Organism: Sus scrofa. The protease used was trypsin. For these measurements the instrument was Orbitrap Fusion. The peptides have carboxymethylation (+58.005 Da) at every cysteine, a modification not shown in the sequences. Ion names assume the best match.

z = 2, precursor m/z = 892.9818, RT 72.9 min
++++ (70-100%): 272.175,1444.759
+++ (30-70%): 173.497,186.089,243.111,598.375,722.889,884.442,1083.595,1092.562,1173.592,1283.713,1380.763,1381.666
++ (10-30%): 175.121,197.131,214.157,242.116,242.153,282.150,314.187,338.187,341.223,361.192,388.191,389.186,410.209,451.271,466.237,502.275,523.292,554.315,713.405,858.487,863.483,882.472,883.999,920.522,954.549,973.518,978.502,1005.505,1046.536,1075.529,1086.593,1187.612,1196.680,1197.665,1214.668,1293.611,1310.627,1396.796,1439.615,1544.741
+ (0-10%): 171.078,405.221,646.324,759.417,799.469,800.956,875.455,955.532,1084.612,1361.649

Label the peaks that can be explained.
341.223 = y3 +PPK, 598.375 = y5 +TR, 713.405 = y6 +D, 954.549 = y8 +QL, 1083.595 = y9 +E, 1196.680 = y10 +I, 1283.713 = y11 +S, 1396.796 = y12 +L, 800.956 = y14^2+ +GF, 242.116 = b3 +SPG, 389.186 = b4 +F, 502.275 = b5 +L, 1187.612 = b11, 1444.759 = b13 +TR, 722.889 = b13^2+, 361.192 = a4, 405.221 = int. GFLS

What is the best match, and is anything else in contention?
SPGFLSIEQLDTRPPK
Conf.: 99%

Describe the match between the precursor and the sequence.
Calc. m/z 892.9807, error +1.2 ppm.

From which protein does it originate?
C4a anaphylatoxin (A0A8D1JAI8), residues 468 to 483 (other genes whose proteins hold it: 40).